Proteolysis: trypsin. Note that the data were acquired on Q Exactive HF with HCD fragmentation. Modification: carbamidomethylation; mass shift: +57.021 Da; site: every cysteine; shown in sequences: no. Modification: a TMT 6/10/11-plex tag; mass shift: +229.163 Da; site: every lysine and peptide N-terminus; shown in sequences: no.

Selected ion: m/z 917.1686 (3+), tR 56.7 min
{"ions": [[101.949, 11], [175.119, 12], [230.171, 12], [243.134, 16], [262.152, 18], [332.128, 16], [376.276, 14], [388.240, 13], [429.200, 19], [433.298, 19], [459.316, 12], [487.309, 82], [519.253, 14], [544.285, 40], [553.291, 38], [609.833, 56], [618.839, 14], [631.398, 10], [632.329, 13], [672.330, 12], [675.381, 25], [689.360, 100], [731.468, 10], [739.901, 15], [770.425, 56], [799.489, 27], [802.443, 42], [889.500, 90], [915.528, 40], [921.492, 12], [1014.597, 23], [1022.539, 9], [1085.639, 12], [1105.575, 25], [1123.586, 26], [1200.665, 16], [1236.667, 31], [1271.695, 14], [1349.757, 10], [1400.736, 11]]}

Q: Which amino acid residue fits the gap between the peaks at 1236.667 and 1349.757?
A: The residue matching the gap of 113.090 is leucine or isoleucine (L/I), residue mass 113.084.

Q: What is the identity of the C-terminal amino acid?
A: Arginine (R)

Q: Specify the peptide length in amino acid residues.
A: 24 amino acid residues.

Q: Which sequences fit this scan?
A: FLGGTTDTTILEADAVLLGLQESR
How sure: very strong, 99%

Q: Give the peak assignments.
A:
y1: 175.119
whole tag: 230.171
internal-LE: 243.134
y2: 262.152
internal-LEAD: 429.200
y4: 519.253
y6-NH3: 672.330
y6: 689.360
y7: 802.443
y8: 915.528
b7: 921.492
y9: 1014.597
b8: 1022.539
y10: 1085.639
b9-H2O: 1105.575
b9: 1123.586
y11: 1200.665
b10: 1236.667
y12: 1271.695
b11: 1349.757
y13: 1400.736

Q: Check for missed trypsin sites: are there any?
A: Zero missed sites.

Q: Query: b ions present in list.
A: b7, b8, b9, b10 and b11.

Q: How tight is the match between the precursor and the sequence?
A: The theoretical value, m/z 917.1656, yields a relative error of +3.3 ppm.

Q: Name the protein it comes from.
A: RCG41402, isoform CRA_b (rCG_41402, A6IH68), residues 93 to 116; number of other genes with the same peptide: 1.